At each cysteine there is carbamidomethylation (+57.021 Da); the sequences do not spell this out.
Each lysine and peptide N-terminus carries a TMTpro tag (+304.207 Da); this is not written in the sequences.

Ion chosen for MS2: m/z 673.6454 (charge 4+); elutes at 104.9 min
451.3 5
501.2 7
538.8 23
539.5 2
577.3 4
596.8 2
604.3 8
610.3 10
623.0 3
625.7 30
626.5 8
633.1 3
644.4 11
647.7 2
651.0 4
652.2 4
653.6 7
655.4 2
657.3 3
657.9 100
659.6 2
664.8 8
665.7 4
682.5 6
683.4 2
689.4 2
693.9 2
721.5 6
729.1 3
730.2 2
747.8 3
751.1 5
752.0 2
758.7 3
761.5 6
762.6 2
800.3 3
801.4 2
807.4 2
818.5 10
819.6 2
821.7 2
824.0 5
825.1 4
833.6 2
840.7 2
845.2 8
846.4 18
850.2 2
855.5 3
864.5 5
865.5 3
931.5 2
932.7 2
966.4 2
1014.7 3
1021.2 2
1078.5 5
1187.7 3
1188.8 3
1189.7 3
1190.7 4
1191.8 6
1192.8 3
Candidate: ISM(ox)PDVDLHLKGPNVK
Confidence: firm, 99%
Precursor mass error: -3.2 ppm
Matched intensity: 37%
Backbone bonds with an ion: 7 of 15
Organism: Homo sapiens
Observed mass: 2690.552 Da
Peaks accounted for: 625.7 b11(3+) | 538.8 y9(3+) | 846.4 b5-H2O | 644.4 b12(3+) | 818.5 y5 | 610.3 y11(3+) | 761.5 y4 | 1191.8 b8 | 864.5 b5 | 1078.5 b7 | 751.1 y8(2+) | 451.3 y1 | 865.5 b5 iso1 | 1014.7 b13(2+) | 1192.8 b8 iso1 | 819.6 y5 iso1 | 762.6 y4 iso1

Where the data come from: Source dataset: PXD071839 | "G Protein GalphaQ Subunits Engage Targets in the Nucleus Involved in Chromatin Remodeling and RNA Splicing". The biological material was derived from Homo sapiens. Experimental condition: strain: HEK293A; material: cells; extract: streptavidin pulldown of biotinylated proteins; multiplexed conditions: Galphaq(Q209L)-TurboID, Galphaq(wild type)-TurboID, TurboID-CaaX control. Digest: trypsin. Instrument and fragmentation method: Orbitrap Fusion, CID. Fragment masses are of low resolution, good to about 0.5 m/z.